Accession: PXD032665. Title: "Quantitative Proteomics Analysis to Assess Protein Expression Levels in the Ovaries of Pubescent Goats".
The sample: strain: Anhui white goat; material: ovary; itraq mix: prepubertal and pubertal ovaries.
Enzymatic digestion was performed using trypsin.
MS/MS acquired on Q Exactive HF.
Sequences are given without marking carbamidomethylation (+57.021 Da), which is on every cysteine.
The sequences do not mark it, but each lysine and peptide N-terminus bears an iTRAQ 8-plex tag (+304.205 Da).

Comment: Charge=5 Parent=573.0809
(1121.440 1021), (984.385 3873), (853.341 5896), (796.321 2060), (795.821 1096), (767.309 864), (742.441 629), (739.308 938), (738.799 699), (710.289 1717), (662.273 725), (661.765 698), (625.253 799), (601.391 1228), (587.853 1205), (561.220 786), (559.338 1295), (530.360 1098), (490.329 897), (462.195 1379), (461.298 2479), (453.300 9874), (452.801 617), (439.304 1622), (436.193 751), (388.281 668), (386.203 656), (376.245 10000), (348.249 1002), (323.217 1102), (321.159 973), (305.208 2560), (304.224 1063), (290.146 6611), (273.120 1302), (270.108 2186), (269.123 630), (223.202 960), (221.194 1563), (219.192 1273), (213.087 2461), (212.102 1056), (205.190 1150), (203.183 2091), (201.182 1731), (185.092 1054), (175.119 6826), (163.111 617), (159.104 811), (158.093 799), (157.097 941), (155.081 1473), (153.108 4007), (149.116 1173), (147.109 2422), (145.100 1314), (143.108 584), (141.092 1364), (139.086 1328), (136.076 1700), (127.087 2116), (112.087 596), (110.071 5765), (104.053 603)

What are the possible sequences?
APKPDGPGGGPGGSHMGGNYGDDR
Probability: 0.99
Runners-up: none

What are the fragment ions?
175.119 y1, 290.146 y2, 462.195 y4, 625.253 y5, 739.308 y6, 796.321 y7, 853.341 y8, 984.385 y9, 1121.440 y10, 561.220 y10 2+, 661.765 y13 2+, 710.289 y14 2+, 738.799 y15 2+, 767.309 y16 2+, 795.821 y17 2+, 376.245 b1, 453.300 b3 2+, 559.338 b5 2+, 587.853 b6 2+, 158.093 y1-NH3, 273.120 y2-NH3, 348.249 a1, 127.087 internal-GP-CO, 155.081 internal-GP, 185.092 internal-PD-CO, 212.102 internal-GPG, 213.087 internal-PD, 269.123 internal-GPGG, 270.108 internal-PDG, 436.193 internal-PGGSH, 530.360 internal-PK, 742.441 internal-PKPD, 104.053 Imm-M, 110.071 Imm-H, 112.087 Imm-R-NH3, 136.076 Imm-Y, 662.273 y13 2+ isotope

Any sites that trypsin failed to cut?
None present.

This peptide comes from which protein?
RNA-binding protein FUS (FUS, A0A452DQH3), residues 445 to 468 (not unique: other genes encoding it, 1).